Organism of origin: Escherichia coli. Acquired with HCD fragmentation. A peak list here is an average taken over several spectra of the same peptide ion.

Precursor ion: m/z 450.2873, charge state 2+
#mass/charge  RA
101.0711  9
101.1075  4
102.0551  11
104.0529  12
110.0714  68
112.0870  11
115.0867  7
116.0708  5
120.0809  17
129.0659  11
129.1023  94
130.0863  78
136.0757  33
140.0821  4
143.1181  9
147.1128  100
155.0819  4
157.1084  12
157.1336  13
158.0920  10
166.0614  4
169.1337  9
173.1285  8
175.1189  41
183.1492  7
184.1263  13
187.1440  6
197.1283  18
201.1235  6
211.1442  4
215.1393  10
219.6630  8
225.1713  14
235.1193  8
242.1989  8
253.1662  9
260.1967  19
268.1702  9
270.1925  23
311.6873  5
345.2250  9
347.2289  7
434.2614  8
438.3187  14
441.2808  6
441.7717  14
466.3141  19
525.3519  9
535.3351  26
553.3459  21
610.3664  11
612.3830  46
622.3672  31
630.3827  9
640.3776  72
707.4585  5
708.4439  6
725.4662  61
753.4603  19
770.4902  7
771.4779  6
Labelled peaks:
147.1128 → y1 +K
260.1967 → y2 +L
347.2289 → y3 +S
434.2614 → y4 +S
630.3827 → y6 +PV
270.1925 → b2 +RI
466.3141 → b4 +PV
553.3459 → b5 +S
640.3776 → b6 +S
753.4603 → b7 +L
129.1023 → y1-H2O
130.0863 → y1-NH3
253.1662 → b2-NH3
535.3351 → b5-H2O
268.1702 → b5-H2O^2
622.3672 → b6-H2O
311.6873 → b6-H2O^2
242.1989 → a2
438.3187 → a4
525.3519 → a5
612.3830 → a6
725.4662 → a7
441.2808 → prec-H2O^2
441.7717 → prec-NH3^2
169.1337 → int PV-CO
173.1285 → int SL-CO
183.1492 → int IP-CO
197.1283 → int PV
201.1235 → int SL
211.1442 → int IP
101.1075 → imm. K
112.0870 → imm. R-NH3
Putative IDs: {"RIPVSSLK": "99%"}
Modified residues: none; Monoisotopic mass: 898.5600 Da; Share of listed intensity explained: 68%; Cleavages seen: 5 of 7; Order not shown by the fragments: R1-I2, P3-V4